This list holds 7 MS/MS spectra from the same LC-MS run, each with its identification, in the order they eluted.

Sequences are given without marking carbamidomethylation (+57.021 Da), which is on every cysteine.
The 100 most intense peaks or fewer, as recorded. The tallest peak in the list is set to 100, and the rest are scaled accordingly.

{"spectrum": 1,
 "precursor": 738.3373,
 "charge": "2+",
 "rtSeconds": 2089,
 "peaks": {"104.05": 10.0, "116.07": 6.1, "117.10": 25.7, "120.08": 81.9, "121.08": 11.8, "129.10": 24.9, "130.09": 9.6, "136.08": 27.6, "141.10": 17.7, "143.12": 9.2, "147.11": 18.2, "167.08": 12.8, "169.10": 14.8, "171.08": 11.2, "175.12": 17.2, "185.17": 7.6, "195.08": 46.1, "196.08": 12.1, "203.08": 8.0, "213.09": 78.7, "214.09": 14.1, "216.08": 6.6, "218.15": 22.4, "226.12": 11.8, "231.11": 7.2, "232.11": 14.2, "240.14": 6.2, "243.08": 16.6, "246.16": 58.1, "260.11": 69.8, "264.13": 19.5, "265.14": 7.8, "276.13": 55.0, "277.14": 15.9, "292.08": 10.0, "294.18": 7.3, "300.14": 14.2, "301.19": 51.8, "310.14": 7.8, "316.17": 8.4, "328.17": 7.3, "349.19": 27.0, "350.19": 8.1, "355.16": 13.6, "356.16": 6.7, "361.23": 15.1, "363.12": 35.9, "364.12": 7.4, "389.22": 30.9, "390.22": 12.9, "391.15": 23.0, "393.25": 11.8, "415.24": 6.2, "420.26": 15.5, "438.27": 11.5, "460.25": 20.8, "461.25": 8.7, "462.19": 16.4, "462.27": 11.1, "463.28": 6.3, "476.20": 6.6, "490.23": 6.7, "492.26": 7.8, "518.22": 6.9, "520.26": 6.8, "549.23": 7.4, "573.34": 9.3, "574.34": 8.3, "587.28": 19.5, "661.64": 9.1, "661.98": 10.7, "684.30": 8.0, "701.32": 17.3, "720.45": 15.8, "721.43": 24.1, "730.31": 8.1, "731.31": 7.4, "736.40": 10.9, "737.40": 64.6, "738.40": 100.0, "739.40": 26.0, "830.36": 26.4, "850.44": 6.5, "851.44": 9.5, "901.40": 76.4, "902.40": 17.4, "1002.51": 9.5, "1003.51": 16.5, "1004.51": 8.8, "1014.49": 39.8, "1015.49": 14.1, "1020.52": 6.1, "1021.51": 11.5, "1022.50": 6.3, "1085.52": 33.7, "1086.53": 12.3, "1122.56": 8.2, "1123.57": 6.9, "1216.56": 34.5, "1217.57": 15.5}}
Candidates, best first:
* VCMAIAENPEDAR: near certain, 99%
Share of listed intensity explained: 31%
Measured neutral mass: 1474.660 Da
Order not shown by the fragments: V1-C2, E10-D11
Assigned peaks:
175.12,y1
246.16,y2
490.23,y4
587.28,y5
701.32,y6
830.36,y7
901.40,y8
1014.49,y9
1085.52,y10
1216.56,y11
260.11,b2
391.15,b3
462.19,b4
684.30,y6-NH3
232.11,a2
316.17,internal-MAI
363.12,internal-CMA
476.20,internal-CMAI
104.05,imm M
364.12,internal-CMA 13C
902.40,y8 13C
1015.49,y9 13C
1086.53,y10 13C
1217.57,y11 13C

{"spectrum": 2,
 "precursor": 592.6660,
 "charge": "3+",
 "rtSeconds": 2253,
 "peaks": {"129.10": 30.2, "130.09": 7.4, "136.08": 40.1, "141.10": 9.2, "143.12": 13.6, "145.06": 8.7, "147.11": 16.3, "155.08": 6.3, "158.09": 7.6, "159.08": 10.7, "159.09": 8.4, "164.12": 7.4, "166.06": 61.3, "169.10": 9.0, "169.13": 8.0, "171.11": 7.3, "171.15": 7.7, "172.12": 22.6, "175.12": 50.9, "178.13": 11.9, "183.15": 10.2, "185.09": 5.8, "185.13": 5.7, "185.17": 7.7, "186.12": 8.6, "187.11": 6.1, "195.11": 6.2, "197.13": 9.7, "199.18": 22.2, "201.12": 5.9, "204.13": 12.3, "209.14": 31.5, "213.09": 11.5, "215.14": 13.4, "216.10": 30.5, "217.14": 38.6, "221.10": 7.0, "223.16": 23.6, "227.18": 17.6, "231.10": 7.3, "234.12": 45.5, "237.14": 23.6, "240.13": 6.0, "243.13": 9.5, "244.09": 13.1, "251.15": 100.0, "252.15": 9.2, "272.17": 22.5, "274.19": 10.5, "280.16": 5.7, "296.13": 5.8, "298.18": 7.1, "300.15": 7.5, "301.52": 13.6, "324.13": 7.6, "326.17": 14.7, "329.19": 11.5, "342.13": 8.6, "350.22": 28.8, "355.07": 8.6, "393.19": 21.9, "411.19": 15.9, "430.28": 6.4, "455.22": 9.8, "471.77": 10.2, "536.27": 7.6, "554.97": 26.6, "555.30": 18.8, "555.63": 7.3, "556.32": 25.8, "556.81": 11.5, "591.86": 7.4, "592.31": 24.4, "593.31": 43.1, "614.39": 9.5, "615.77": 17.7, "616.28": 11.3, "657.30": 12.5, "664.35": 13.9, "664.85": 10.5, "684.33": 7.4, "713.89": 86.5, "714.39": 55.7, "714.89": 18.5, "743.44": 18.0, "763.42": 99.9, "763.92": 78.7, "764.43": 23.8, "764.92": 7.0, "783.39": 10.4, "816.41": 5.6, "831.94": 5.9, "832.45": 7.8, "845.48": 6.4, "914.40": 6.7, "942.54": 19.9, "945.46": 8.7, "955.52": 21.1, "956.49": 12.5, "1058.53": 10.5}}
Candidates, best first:
* IHVVTDRPDEAIALAR: near certain, 99%
Share of listed intensity explained: 41%
Protein: AfsR homologue (afsR-p, Q4H0Z2)
Organism: Streptomyces peucetius
Measured neutral mass: 1774.976 Da
Order not shown by the fragments: T5-D6, P8-D9, A11-I12, A13-A15
Assigned peaks:
175.12,y1
430.28,y4
614.39,y6
743.44,y7
955.52,y9
556.32,y10++
664.35,y12++
713.89,y13++
763.42,y14++
554.97,y15+++
251.15,b2
350.22,b3
158.09,y1-NH3
223.16,a2
252.15,b2 13C
555.30,y15+++ 13C
555.63,y15+++ 13C2
664.85,y12++ 13C
714.39,y13++ 13C
714.89,y13++ 13C2
763.92,y14++ 13C
764.43,y14++ 13C2

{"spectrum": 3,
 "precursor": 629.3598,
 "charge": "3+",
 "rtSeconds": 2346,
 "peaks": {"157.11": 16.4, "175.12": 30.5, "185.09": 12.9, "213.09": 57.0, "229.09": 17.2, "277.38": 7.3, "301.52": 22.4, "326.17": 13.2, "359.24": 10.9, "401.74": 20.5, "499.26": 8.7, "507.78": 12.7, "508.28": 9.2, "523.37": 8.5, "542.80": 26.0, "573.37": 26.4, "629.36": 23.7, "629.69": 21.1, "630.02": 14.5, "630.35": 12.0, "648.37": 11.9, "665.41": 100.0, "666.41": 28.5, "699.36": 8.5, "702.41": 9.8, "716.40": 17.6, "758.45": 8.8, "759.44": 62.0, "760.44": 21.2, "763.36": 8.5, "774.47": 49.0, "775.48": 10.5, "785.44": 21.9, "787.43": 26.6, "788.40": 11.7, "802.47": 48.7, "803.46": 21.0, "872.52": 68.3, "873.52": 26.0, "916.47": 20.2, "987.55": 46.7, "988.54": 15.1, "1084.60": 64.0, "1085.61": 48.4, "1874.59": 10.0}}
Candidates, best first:
* RPVVVNHPDLGETIAIR: near certain, 99%
Share of listed intensity explained: 83%
Protein: Dihydrolipoamide acetyltransferase component of pyruvate dehydrogenase complex (sucB, A0ABY6I6W8)
Organism: Streptomyces peucetius
Measured neutral mass: 1885.058 Da
Order not shown by the fragments: R1-N6, T13-I14, A15-I16
Assigned peaks:
175.12,y1
359.24,y3
573.37,y5
702.41,y6
759.44,y7
872.52,y8
987.55,y9
1084.60,y10
542.80,y10++
665.41,b6
802.47,b7
401.74,b7++
507.78,b9++
157.11,y1-H2O
785.44,b7-NH3
499.26,b9-NH3++
699.36,b13-NH3++
774.47,a7
629.36,precursor+++
185.09,internal-PD-CO
213.09,internal-PD
326.17,internal-PDL
508.28,b9++ 13C
629.69,precursor+++ 13C
630.02,precursor+++ 13C2
666.41,b6 13C
760.44,y7 13C
775.48,a7 13C
803.46,b7 13C
873.52,y8 13C
1085.61,y10 13C

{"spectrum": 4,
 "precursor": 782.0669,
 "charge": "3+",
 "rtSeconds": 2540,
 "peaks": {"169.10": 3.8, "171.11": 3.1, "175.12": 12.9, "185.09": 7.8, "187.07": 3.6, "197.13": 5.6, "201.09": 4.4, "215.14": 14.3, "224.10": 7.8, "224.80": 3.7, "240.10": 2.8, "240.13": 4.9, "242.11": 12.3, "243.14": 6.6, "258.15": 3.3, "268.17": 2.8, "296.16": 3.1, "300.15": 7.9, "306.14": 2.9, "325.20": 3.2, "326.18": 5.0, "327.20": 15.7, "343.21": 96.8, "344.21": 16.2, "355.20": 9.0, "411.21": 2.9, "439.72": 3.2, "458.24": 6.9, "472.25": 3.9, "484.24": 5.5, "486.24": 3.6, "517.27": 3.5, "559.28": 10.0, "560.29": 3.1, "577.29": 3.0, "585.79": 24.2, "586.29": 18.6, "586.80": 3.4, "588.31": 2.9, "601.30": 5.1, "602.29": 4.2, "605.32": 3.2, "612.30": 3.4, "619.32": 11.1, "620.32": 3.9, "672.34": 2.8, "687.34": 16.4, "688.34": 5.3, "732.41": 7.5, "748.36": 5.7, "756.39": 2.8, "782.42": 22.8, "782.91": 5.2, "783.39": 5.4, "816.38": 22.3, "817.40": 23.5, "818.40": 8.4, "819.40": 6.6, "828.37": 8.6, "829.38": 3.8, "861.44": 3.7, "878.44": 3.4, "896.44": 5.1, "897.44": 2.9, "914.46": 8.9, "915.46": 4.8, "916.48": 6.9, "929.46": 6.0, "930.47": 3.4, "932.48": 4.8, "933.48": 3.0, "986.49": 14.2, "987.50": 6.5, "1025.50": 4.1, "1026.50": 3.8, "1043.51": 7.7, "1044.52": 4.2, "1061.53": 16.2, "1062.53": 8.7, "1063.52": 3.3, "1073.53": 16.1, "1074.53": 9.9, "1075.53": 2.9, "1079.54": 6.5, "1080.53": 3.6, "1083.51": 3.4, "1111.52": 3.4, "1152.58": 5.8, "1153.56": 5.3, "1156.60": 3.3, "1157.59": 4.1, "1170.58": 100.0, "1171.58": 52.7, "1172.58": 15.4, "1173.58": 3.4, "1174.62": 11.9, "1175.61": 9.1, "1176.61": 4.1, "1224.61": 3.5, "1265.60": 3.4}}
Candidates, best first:
* ELAEKGQTGFIPSGIEQTDPAR: near certain, 99%
Share of listed intensity explained: 74%
Protein: cytochrome-c oxidase (coxB, A0ABY6I3Y4)
Organism: Streptomyces peucetius
Measured neutral mass: 2343.179 Da
Order not shown by the fragments: E1-L2, A3-Q7, T8-G9, P20-A21
Assigned peaks:
175.12,y1
343.21,y3
458.24,y4
559.28,y5
687.34,y6
816.38,y7
929.46,y8
986.49,y9
1073.53,y10
1170.58,y11
585.79,y11++
243.14,b2
756.39,b7
914.46,b9
1061.53,b10
1174.62,b11
325.20,y3-H2O
326.18,y3-NH3
1152.58,y11-H2O
1153.56,y11-NH3
878.44,y17-H2O++
296.16,b3-H2O
896.44,b9-H2O
1043.51,b10-H2O
1156.60,b11-H2O
1157.59,b11-NH3
215.14,a2
169.10,internal-PA
171.11,internal-GI
185.09,internal-PS
201.09,internal-AE
224.10,internal-PSG-H2O
240.13,internal-EK-H2O
242.11,internal-PSG
258.15,internal-EK
300.15,internal-GIE
306.14,internal-TGF
355.20,internal-IPSG
484.24,internal-PSGIE
612.30,internal-PSGIEQ
344.21,y3 13C
560.29,y5 13C
586.29,y11++ 13C
586.80,y11++ 13C2
688.34,y6 13C
897.44,b9-H2O 13C
915.46,b9 13C
930.47,y8 13C
987.50,y9 13C
1044.52,b10-H2O 13C
1062.53,b10 13C
1074.53,y10 13C
1075.53,y10 13C2
1171.58,y11 13C
1172.58,y11 13C2
1173.58,y11 13C3
1175.61,b11 13C
1176.61,b11 13C2

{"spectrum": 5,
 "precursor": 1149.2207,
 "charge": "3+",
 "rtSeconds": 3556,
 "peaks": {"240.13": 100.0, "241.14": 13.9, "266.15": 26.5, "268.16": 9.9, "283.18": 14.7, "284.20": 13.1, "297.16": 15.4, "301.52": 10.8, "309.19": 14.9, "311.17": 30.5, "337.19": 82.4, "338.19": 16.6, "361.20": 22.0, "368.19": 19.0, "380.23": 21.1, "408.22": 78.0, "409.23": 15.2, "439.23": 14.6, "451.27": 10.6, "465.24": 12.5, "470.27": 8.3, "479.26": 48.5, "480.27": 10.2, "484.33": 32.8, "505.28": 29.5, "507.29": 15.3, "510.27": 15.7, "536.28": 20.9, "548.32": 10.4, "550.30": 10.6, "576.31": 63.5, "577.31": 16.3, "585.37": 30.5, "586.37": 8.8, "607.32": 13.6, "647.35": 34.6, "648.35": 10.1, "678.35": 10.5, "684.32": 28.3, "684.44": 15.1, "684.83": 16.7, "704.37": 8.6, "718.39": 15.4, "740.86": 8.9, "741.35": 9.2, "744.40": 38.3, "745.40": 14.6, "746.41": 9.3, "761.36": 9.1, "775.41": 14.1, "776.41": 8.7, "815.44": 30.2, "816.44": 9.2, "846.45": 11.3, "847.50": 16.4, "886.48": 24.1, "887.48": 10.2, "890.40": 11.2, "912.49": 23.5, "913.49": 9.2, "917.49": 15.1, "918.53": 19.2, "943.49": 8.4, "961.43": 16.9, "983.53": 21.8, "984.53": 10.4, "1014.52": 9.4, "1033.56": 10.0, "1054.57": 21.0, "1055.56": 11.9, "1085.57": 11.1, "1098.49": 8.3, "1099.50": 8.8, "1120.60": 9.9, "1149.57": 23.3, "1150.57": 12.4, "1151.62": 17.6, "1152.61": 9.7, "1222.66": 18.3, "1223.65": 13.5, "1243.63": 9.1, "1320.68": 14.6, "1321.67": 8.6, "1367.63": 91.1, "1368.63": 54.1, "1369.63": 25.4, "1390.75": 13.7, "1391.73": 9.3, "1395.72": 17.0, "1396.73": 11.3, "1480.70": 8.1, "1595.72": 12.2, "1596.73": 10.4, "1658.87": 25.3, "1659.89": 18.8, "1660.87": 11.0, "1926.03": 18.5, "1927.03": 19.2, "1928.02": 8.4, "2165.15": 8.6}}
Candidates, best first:
* ALVWSAEATKGEMYDVVDIPATHAEAAEEWR: very likely, 90%
Share of listed intensity explained: 18%
Measured neutral mass: 3444.640 Da
Order not shown by the fragments: A1-V3, S5-E12, M13-V17, P20-T22, A26-E29, W30-R31
Assigned peaks:
361.20,y2
761.36,y6
890.40,y7
961.43,y8
1098.49,y9
1367.63,y12
684.32,y12++
1480.70,y13
740.86,y13++
1595.72,y14
284.20,b3
470.27,b4
1243.63,b12
1099.50,y9 13C
1368.63,y12 13C
1369.63,y12 13C2
1596.73,y14 13C

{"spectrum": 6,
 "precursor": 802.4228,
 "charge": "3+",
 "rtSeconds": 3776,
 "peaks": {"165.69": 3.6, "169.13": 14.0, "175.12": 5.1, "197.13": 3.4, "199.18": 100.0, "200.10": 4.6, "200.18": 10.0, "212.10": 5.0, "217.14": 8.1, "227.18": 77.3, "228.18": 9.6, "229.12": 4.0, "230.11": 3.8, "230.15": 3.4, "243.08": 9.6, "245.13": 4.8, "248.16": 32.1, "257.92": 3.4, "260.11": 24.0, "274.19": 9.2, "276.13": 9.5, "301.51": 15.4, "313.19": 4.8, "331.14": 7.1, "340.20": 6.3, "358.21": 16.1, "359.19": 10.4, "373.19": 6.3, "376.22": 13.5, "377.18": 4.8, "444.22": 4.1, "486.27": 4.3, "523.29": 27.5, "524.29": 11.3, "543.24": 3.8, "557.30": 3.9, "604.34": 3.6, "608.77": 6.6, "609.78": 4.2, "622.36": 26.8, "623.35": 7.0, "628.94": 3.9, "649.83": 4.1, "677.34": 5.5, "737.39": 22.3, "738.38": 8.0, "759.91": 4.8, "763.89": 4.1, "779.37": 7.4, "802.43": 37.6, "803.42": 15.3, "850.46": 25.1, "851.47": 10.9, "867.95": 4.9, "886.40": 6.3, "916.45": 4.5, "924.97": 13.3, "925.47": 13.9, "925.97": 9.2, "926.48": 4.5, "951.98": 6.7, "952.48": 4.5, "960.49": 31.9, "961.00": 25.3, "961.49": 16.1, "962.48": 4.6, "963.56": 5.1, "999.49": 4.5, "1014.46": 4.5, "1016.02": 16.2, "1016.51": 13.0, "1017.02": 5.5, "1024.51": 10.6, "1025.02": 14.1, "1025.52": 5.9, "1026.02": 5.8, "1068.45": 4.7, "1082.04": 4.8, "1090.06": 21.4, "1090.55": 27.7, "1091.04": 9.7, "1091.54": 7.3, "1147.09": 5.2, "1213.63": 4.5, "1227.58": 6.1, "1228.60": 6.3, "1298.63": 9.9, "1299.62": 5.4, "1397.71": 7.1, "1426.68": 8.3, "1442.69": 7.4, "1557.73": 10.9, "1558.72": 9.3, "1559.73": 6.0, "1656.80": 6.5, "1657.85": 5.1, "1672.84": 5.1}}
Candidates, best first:
* ILMQANSEDRVNAILDVFQTK: near certain, 99%
Share of listed intensity explained: 72%
Protein: Nucleotide-binding protein OGH68_21505 (OGH68_21505, A0ABY6I9V0)
Organism: Streptomyces peucetius
Measured neutral mass: 2404.247 Da
Order not shown by the fragments: S7-E8, D9-A13, T20-K21
Assigned peaks:
248.16,y2
376.22,y3
523.29,y4
622.36,y5
737.39,y6
850.46,y7
963.56,y8
759.91,y13++
867.95,y15++
924.97,y16++
960.49,y17++
1024.51,y18++
1090.06,y19++
227.18,b2
358.21,b3
486.27,b4
557.30,b5
1442.69,b13
230.15,y2-H2O
359.19,y3-NH3
604.34,y5-H2O
916.45,y16-NH3++
951.98,y17-NH3++
1016.02,y18-NH3++
340.20,b3-H2O
677.34,b12-H2O++
199.18,a2
802.43,precursor+++
200.10,internal-QA
212.10,internal-QT-H2O
217.14,internal-LM-CO
229.12,internal-LD
230.11,internal-QT
245.13,internal-LM
260.11,internal-MQ
276.13,internal-FQ
331.14,internal-MQA
373.19,internal-LMQ
377.18,internal-FQT
444.22,internal-LMQA
200.18,a2 13C
228.18,b2 13C
524.29,y4 13C
738.38,y6 13C
851.47,y7 13C
925.47,y16++ 13C
925.97,y16++ 13C2
926.48,y16++ 13C3
952.48,y17-NH3++ 13C
961.00,y17++ 13C
1025.02,y18++ 13C
1025.52,y18++ 13C2
1026.02,y18++ 13C3
1090.55,y19++ 13C

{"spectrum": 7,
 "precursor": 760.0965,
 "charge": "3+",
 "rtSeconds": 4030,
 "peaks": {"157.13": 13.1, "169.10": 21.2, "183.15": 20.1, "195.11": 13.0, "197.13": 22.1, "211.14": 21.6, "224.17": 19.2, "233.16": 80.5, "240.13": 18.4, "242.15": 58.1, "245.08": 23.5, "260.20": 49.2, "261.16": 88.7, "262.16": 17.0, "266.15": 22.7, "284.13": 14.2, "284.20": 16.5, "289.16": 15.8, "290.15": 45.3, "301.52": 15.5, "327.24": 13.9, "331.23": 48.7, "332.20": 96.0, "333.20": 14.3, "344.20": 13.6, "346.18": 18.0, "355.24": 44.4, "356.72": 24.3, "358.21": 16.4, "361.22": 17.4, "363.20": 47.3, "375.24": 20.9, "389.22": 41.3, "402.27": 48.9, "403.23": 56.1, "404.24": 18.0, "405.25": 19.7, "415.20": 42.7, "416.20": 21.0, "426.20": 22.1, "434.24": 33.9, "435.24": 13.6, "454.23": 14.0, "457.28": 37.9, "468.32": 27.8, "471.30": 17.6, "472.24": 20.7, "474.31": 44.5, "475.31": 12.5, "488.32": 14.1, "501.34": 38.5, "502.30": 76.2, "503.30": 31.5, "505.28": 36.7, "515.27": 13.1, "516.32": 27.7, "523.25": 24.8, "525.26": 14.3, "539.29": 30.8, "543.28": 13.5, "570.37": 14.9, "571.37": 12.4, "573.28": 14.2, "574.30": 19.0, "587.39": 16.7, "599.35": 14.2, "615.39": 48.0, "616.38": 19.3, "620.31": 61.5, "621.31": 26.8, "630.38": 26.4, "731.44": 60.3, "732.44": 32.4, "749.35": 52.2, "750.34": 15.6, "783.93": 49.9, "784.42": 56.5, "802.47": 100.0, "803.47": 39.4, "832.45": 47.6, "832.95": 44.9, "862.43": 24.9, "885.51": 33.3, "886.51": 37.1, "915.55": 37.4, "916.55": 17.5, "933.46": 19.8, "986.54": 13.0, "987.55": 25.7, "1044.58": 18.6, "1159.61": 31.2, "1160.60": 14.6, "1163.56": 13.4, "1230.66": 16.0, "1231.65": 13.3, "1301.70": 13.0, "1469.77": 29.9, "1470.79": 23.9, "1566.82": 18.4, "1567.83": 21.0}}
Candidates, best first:
* LFAAVLPPPAAADELATEVAALK: near certain, 99%
Share of listed intensity explained: 65%
Measured neutral mass: 2277.268 Da
Order not shown by the fragments: L1-F2, P9-A10, L22-K23
Assigned peaks:
260.20,y2
331.23,y3
402.27,y4
501.34,y5
630.38,y6
731.44,y7
802.47,y8
915.55,y9
1044.58,y10
1159.61,y11
1230.66,y12
1301.70,y13
1469.77,y15
1566.82,y16
783.93,y16++
832.45,y17++
261.16,b2
332.20,b3
403.23,b4
502.30,b5
615.39,b6
233.16,a2
375.24,a4
474.31,a5
587.39,a6
240.13,internal-PAA
242.15,internal-AAV
266.15,internal-PPA
284.20,internal-AVL
290.15,internal-FAA
355.24,internal-AAVL
363.20,internal-PPPA
389.22,internal-FAAV
405.25,internal-LPPP
426.20,internal-PAAAD
434.24,internal-PPPAA
505.28,internal-PPPAAA
523.25,internal-PPAAAD
262.16,b2 13C
333.20,b3 13C
435.24,internal-PPPAA 13C
475.31,a5 13C
503.30,b5 13C
732.44,y7 13C
784.42,y16++ 13C
803.47,y8 13C
832.95,y17++ 13C
916.55,y9 13C
1160.60,y11 13C
1231.65,y12 13C
1470.79,y15 13C
1567.83,y16 13C

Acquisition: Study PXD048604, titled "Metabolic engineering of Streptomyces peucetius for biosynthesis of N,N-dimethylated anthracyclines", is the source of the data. In terms of species, the sample is from Streptomyces peucetius subsp. caesius. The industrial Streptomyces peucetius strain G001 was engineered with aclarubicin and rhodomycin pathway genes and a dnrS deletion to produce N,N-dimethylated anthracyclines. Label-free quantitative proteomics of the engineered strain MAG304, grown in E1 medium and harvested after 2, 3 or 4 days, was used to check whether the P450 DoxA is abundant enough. Cleavage enzyme: trypsin. The measurements used Q Exactive HF as the mass spectrometer and HCD for fragmentation.